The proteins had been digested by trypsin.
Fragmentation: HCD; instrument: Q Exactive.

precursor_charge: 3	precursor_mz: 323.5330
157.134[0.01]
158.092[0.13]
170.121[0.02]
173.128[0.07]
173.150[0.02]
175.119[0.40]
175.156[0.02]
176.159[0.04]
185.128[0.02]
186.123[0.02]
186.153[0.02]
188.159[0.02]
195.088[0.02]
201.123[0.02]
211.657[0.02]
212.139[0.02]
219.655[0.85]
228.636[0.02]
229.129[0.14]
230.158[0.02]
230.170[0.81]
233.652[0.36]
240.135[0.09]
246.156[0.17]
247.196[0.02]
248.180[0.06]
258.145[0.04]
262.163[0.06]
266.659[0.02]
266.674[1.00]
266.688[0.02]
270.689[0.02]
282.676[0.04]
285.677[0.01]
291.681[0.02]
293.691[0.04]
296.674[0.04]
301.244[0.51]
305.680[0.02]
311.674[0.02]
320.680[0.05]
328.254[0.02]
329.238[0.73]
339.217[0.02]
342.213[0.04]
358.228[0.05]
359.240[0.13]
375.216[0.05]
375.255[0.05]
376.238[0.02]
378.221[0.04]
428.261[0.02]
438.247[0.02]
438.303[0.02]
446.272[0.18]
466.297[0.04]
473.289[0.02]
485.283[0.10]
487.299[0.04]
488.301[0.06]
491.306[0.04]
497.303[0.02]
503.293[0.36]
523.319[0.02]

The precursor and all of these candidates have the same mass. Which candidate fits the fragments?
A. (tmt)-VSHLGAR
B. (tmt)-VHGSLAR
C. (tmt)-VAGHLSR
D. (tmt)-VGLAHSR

B, peptide (tmt)-VHGSLAR.

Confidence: almost certain
Peak assignments: 157.134 is internal LA-CO | 158.092 is y1-NH3 | 173.128 is internal SL-CO | 175.119 is y1 | 185.128 is internal LA | 195.088 is internal HG | 201.123 is internal SL | 229.129 is y2-NH3 | 230.170 is tag ion | 233.652 is b2++ | 240.135 is internal GSL-H2O | 246.156 is y2 | 258.145 is internal GSL | 262.163 is b3++ | 296.674 is b4-H2O++ | 301.244 is a1 | 305.680 is b4++ | 311.674 is y6-H2O++ | 320.680 is y6++ | 329.238 is b1 | 342.213 is y3-NH3 | 359.240 is y3 | 428.261 is y4-H2O | 438.303 is a2 | 446.272 is y4 | 466.297 is b2 | 485.283 is y5-H2O | 503.293 is y5 | 523.319 is b3